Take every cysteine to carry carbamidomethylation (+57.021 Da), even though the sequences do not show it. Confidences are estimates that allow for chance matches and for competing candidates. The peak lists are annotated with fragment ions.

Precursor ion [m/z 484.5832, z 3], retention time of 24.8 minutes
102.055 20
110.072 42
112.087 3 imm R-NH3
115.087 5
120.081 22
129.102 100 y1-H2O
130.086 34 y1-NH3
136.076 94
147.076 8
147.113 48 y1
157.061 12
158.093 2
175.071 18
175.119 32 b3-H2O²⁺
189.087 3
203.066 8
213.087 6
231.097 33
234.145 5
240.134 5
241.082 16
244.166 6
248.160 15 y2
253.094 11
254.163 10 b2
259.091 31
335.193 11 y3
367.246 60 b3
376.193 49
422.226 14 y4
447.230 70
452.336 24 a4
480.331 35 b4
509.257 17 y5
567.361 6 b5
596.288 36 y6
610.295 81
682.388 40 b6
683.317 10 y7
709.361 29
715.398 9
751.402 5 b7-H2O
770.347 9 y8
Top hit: RPLISDSSSSSSTK
Estimated probability: 0.99
Mods: none | Formula: C58H102N18O25 | Matched intensity: 47% | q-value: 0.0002
Probably mixed in: EEVYAGGSR, charge 2, m/z 484.23; its peaks: b2 (259.091) | y4 (376.193) | y5 (447.230) | y6 (610.295) | y7 (709.361)

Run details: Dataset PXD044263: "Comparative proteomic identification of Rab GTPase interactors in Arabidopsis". In terms of species, the sample is from Arabidopsis thaliana. Conditions of this sample: strain: Col-0; material: roots; treatment: naphthyl acetic acid; dose: 5 µM; time: 3 days after treatment (17 days growth); medium: 0.3x Murashige and Skoog, 1% sucrose, liquid; extract: anti-GFP co-immunoprecipitation of crosslinked microsomes. The enzyme used for digestion was trypsin. Acquisition instrument: Q Exactive.